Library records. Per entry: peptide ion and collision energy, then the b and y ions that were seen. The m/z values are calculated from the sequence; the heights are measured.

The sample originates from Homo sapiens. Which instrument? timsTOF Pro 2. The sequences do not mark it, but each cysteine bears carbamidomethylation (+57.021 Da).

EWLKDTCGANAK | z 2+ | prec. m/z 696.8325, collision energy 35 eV
218.150 = 54 <y_2>
316.129 = 68 <b_2>
332.193 = 51 <y_3>
403.230 = 29 <y_4>
429.213 = 68 <b_3>
460.251 = 64 <y_5>
557.308 = 9 <b_4>
620.282 = 37 <y_6>
672.335 = 29 <b_5>
721.330 = 100 <y_7>
773.383 = 20 <b_6>
836.357 = 90 <y_8>
964.452 = 74 <y_9>
1061.472 = 7 <b_9>
1077.536 = 57 <y_10>
1175.515 = 8 <b_10>
1246.552 = 15 <b_11>

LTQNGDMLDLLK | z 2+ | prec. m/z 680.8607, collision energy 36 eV
373.281 = 77 <y_3>
488.308 = 36 <y_4>
514.262 = 14 <b_5>
601.392 = 31 <y_5>
629.289 = 19 <b_6>
732.432 = 14 <y_6>
847.459 = 100 <y_7>
873.413 = 17 <b_8>
904.481 = 80 <y_8>
1018.524 = 34 <y_9>
1146.582 = 74 <y_10>
1247.630 = 59 <y_11>

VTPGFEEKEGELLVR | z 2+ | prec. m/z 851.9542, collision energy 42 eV
500.355 = 46 <y_4>
629.398 = 24 <y_5>
686.420 = 65 <y_6>
815.462 = 22 <y_7>
943.557 = 54 <y_8>
1072.600 = 65 <y_9>
1201.642 = 100 <y_10>
1405.732 = 22 <y_12>